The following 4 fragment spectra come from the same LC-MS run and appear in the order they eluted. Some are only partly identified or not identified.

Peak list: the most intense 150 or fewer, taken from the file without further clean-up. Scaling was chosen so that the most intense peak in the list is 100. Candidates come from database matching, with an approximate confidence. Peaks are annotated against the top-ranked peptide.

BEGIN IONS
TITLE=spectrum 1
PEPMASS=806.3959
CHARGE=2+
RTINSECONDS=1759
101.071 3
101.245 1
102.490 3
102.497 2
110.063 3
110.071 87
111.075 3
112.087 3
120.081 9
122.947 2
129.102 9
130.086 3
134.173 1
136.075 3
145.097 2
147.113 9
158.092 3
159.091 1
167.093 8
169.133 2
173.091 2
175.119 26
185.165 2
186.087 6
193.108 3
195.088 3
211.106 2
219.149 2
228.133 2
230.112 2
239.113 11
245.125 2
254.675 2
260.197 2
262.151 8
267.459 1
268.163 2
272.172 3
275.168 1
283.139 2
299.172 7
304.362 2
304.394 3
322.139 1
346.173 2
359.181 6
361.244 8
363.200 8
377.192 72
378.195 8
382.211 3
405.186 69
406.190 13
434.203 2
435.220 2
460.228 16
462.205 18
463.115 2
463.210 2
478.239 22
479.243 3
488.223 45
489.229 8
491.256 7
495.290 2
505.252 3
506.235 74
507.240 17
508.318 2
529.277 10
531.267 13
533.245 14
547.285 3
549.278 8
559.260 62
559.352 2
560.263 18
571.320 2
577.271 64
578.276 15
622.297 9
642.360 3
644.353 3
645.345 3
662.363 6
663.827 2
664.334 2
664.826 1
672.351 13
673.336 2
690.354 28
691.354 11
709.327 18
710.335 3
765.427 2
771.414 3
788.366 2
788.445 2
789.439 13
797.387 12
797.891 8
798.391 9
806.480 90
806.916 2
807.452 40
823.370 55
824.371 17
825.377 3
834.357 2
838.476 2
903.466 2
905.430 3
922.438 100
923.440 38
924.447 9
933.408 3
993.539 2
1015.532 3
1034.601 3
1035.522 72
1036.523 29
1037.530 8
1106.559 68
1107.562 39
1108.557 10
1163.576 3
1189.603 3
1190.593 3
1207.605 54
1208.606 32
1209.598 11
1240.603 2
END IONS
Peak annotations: Imm-Q 101.071; Imm-H 110.071; Imm-H M+1 111.075; Imm-R-NH3 112.087; internal TA-CO 145.097; y1-NH3 158.092; internal GH-CO 167.093; internal TA 173.091; y1 175.119; internal GH 195.088; b2 211.106; internal QT 230.112; internal HT 239.113; y2-NH3 245.125; y2 262.151; y3-NH3 346.173; y3 363.200; a4 377.192; a4 M+1 378.195; b4 405.186; b4 M+1 406.190; a5 478.239; a5 M+1 479.243; b5-H2O 488.223; b5-H2O M+1 489.229; y4 491.256; b5 506.235; b5 M+1 507.240; a6 549.278; b6-H2O 559.260; b6-H2O M+1 560.263; b6 577.271; b6 M+1 578.276; y5 622.297; a7 662.363; y12-H2O 2+ 663.827; y12-H2O 2+ M+1 664.334; b7-H2O 672.351; b7 690.354; b7 M+1 691.354; y6 709.327; y6 M+1 710.335; b8-H2O 771.414; precursor-H2O 2+ 797.387; precursor-H2O 2+ M+1 797.891; precursor-H2O 2+ M+2 798.391; y7 823.370; y7 M+1 824.371; y7 M+2 825.377; b9 903.466; y8 922.438; y8 M+1 923.440; y8 M+2 924.447; y9 1035.522; y9 M+1 1036.523; y9 M+2 1037.530; y10 1106.559; y10 M+1 1107.562; y10 M+2 1108.557; y11-H2O 1189.603; y11 1207.605; y11 M+1 1208.606
First choice: LN[-17.0265]GHTAIVNSMQTSR
Conf.: moderate, 65%

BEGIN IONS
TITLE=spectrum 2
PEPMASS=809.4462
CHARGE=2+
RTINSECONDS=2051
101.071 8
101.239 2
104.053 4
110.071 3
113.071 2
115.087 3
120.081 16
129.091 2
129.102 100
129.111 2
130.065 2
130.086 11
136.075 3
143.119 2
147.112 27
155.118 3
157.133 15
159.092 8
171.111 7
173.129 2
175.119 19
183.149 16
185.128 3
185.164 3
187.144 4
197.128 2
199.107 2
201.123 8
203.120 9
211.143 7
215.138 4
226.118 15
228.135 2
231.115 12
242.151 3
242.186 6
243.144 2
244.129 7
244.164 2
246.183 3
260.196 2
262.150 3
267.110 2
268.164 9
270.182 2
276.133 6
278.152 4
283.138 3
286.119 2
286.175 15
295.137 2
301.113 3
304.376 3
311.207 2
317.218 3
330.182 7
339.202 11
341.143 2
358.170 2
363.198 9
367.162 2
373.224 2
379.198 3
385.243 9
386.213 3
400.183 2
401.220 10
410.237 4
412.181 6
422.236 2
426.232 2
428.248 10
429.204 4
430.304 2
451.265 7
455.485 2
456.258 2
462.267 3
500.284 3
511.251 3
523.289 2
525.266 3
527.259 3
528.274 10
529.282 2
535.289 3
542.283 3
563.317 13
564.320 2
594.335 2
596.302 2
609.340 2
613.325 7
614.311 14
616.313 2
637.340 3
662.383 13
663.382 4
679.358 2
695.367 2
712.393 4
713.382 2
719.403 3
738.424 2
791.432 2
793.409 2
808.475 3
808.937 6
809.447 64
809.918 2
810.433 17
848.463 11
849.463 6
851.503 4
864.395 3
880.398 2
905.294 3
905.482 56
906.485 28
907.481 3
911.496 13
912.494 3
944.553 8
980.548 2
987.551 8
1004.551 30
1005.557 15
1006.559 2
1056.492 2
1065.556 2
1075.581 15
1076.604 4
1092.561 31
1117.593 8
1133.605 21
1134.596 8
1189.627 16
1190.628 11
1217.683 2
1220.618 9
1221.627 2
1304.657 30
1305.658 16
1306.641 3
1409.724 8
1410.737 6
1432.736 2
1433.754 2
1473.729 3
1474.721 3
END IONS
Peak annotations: Imm-R 129.111; a2 157.133; Imm-W 159.092; y1 175.119; b2 185.128; internal AVG 228.135; y2 262.150; internal DNA 301.113; internal KDN 358.170; y3 363.198; internal DNAV 400.183; b4-H2O 410.237; b4 428.248; y4 462.267; b5-NH3 525.266; b5 542.283; y5 563.317; y5 M+1 564.320; b6-NH3 596.302; b6 613.325; y6 662.383; y6 M+1 663.382; b7-NH3 695.367; b7 712.393; b14-NH3 2+ 713.382; precursor 2+ 808.937; y7 848.463; y7 M+1 849.463; y8 905.482; y8 M+1 906.485; y8 M+2 907.481; y9 1004.551; y9 M+1 1005.557; y9 M+2 1006.559; y10 1075.581; y11 1189.627; y11 M+1 1190.628; y12 1304.657; y12 M+1 1305.658; y13 1432.736
First choice: ALKDNAVGWVTVTSR with an M+1 precursor
Conf.: very high, 99%

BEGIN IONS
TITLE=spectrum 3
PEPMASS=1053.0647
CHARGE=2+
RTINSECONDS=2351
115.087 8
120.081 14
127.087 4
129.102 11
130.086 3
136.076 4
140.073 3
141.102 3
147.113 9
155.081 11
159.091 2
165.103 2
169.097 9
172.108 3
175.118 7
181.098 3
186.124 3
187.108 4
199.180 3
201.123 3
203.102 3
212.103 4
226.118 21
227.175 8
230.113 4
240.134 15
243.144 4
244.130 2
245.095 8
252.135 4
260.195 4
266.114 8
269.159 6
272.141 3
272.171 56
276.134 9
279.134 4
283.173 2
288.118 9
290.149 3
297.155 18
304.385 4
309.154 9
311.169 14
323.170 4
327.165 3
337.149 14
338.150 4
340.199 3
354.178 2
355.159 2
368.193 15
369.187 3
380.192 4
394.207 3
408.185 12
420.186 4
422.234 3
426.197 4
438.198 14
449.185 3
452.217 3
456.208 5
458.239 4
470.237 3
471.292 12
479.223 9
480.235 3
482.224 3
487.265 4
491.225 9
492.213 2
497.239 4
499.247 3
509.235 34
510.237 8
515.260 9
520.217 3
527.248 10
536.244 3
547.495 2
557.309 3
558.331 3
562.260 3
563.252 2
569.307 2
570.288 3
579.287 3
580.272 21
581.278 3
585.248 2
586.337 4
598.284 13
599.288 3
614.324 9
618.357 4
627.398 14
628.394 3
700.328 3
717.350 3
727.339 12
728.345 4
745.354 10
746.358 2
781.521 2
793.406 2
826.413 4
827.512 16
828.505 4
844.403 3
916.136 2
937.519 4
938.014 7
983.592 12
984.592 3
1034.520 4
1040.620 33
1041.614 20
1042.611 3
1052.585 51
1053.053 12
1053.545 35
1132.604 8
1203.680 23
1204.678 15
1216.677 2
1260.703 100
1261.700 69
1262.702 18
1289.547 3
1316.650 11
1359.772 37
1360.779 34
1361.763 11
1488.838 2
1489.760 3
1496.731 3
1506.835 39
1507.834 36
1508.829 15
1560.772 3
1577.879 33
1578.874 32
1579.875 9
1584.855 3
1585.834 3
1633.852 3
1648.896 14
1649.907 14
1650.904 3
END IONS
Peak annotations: Imm-F 120.081; internal GP-CO 127.087; y1-H2O 129.102; y1-NH3 130.086; Imm-Y 136.076; internal PA-CO 141.102; y1 147.113; internal GP 155.081; internal PA 169.097; internal VT 201.123; a2 203.102; internal PN 212.103; internal GPA 226.118; internal PAA 240.134; y2 260.195; b3 288.118; internal AAF 290.149; internal GPAA 297.155; internal PAAA 311.169; internal Q[+0.9840]GPA 355.159; b5-H2O 438.198; b5 456.208; internal PAAAF 458.239; y4 471.292; a6 499.247; b6-H2O 509.235; b6-H2O M+1 510.237; b6 527.248; internal PAAAFV 557.309; a7 570.288; b7-H2O 580.272; b7-H2O M+1 581.278; b7 598.284; b7 M+1 599.288; y5 627.398; b8-H2O 727.339; b8-H2O M+1 728.345; b8 745.354; b8 M+1 746.358; b9-H2O 826.413; y7 827.512; b9 844.403; y19 2+ 937.519; y19 2+ M+1 938.014; y9 983.592; y9 M+1 984.592; y10 1040.620; y10 M+1 1041.614; y10 M+2 1042.611; y11 1203.680; y11 M+1 1204.678; y12 1260.703; y12 M+1 1261.700; y12 M+2 1262.702; y13 1359.772; y13 M+1 1360.779; y14-H2O 1488.838; y14 1506.835; y14 M+1 1507.834; y14 M+2 1508.829; y15 1577.879; y15 M+1 1578.874; y15 M+2 1579.875; b17 1633.852; y16 1648.896; y16 M+1 1649.907; y16 M+2 1650.904
First choice: TQ[+0.9840]GPAAAFVGYGGVTVRPNIK with an M+1 precursor
Conf.: high, 90%

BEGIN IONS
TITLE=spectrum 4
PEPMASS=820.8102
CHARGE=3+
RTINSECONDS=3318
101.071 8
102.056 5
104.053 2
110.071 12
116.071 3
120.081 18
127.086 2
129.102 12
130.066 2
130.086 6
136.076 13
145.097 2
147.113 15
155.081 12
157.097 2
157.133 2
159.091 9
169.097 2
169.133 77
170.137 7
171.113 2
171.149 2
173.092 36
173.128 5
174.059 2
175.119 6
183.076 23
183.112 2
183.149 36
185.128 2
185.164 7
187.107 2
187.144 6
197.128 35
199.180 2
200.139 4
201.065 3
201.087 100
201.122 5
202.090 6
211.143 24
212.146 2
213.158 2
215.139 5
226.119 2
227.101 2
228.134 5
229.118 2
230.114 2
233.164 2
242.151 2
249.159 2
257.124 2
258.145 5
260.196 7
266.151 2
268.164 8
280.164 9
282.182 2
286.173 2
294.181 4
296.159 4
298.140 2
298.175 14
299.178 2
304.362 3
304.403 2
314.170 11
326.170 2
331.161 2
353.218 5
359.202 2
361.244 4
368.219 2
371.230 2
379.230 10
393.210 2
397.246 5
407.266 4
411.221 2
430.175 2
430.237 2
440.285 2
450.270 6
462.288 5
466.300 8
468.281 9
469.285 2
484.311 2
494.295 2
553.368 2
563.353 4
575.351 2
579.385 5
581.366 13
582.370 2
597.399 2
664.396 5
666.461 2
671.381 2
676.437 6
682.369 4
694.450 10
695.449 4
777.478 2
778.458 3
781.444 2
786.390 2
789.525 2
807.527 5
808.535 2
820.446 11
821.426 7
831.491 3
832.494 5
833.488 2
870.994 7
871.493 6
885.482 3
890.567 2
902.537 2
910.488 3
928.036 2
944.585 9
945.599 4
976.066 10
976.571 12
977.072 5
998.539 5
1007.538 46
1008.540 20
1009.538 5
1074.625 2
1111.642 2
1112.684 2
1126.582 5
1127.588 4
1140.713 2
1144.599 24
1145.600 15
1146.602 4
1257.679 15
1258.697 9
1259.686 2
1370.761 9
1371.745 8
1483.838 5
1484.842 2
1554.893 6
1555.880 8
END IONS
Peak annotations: none
First choice: no peptide assigned

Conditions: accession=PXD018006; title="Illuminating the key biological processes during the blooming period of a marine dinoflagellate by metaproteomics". The sample under study is from Prorocentrum donghaiense. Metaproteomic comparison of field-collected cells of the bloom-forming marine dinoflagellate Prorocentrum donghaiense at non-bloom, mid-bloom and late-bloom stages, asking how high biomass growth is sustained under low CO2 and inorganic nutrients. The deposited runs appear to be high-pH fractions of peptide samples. Trypsin digestion, Strata-X C18 desalting, high-pH reversed-phase fractionation into 10 fractions, each analysed twice by nano-LC-MS/MS on a Q Exactive HF, data-dependent top-30 acquisition, label-free. Conditions of this sample: material: cells (field phytoplankton); setting: coastal sea, dinoflagellate bloom area; extract: tryptic peptides, high-pH reversed-phase fraction. Enzymatic digestion was performed using trypsin. Note that the data were acquired on Q Exactive HF with HCD fragmentation.